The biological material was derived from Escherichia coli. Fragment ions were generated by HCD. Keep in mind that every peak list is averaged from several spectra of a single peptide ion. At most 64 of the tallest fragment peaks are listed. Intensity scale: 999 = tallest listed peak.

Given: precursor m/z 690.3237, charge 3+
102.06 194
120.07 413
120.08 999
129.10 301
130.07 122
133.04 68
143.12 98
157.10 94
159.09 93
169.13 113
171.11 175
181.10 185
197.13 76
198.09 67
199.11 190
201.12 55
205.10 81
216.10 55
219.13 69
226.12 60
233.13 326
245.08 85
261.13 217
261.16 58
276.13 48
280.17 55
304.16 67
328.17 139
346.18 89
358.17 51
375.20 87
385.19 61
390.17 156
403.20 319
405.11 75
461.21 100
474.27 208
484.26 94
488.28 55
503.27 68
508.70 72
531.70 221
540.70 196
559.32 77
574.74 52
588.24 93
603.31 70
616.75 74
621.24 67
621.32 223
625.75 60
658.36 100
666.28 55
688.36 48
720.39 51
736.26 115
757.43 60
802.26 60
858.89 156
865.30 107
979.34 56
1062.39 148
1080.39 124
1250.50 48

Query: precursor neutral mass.
Mass (neutral) 2067.949 Da, computed as (m/z − 1.00728) × 3.

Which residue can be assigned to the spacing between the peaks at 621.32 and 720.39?
Gap of 99.07 observed, consistent with residue mass 99.07 for valine (V).

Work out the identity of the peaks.
y1	120.07
y2	219.13
y6	621.32
y7	720.39
b2	261.13
b3	390.17
b4	461.21
b5	621.24
b6	736.26
b7	865.30
b8	979.34
b9	1080.39
b11	1250.50
y1-18	102.06
y2-18	201.12
y6-18	603.31
b2-64	197.13
b9-18	1062.39
a2	233.13
int GV-28	129.10
int IG-28	143.12
int GV	157.10
int IG	171.11
int PT-18	181.10
int NT-18	198.09
int PT	199.11
int FG	205.10
int NT	216.10
int DE	245.08
int FGV	304.16
int PTF-18	328.17
int PTF	346.18
int PTFG	403.20
int C(+57.02)DE	405.11
immonium F	120.08
immonium C(cam)	133.04

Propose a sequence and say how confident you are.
{"M(+15.99)IEAC(+57.02)DENTIGVVPTFGVT": "99%"}

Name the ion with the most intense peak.
m/z: 120.08 | Ion: immonium F | Description: the immonium ion of phenylalanine